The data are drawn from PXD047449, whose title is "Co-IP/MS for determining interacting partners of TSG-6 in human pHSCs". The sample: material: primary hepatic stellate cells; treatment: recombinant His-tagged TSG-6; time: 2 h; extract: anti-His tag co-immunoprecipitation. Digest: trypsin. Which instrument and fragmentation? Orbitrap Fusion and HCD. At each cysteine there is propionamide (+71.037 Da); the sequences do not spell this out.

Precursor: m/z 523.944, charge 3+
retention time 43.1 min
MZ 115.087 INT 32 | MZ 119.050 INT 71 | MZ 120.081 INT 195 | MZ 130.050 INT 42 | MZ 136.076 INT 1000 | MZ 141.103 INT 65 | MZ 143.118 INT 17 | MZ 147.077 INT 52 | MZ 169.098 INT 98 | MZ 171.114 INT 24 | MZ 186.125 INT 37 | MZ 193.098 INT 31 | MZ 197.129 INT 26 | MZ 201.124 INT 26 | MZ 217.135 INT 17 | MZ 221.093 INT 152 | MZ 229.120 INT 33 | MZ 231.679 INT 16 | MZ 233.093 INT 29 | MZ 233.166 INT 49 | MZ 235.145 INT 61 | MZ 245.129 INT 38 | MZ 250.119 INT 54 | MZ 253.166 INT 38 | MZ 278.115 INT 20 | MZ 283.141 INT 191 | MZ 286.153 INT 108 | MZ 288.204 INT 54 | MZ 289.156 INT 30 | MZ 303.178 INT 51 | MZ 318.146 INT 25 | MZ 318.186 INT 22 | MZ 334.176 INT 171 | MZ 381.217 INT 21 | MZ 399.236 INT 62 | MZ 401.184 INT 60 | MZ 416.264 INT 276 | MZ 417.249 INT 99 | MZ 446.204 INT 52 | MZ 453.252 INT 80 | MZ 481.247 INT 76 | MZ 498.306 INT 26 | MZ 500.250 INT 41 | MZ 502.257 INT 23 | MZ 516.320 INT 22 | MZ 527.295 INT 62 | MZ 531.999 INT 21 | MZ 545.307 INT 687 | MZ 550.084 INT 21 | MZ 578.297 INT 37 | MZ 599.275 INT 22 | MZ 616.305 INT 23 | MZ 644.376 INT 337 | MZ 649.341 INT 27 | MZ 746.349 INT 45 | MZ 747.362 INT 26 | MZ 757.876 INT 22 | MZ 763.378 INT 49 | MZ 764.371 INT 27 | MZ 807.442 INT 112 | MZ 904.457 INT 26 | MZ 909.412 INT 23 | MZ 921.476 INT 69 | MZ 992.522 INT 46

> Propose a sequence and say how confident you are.
1. YGLFPANYVELRQ [99%]

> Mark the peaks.
imm F at 120.08, y1-NH3 at 130.05, imm Y at 136.08, internal PA-CO at 141.10, internal GL-CO at 143.12, y1 at 147.08, internal PA at 169.10, internal GL at 171.11, a2 at 193.10, internal VE-CO at 201.12, internal FP-CO at 217.14, b2 at 221.09, internal VE at 229.12, internal FP at 245.13, internal NY-CO at 250.12, internal NY at 278.12, internal PAN at 283.14, y2-NH3 at 286.15, y2 at 303.18, b3 at 334.18, y3-NH3 at 399.24, y3 at 416.26, internal PANY at 446.20, a4 at 453.25, b4 at 481.25, internal VELR at 498.31, y4-H2O at 527.30, y4 at 545.31, b5 at 578.30, y5 at 644.38, b6 at 649.34, b7-NH3 at 746.35, b7 at 763.38, y6 at 807.44, y7-NH3 at 904.46, b8-NH3 at 909.41, y7 at 921.48, y8 at 992.52

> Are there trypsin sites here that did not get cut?
1, after R12.

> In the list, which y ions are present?
y1, y2, y3, y4, y5, y6, y7 and y8.

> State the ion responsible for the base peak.
m/z 136.076 corresponds to imm Y, i.e. the immonium ion of tyrosine.

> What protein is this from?
Src substrate cortactin (CTTN, Q14247), residues 538 to 550.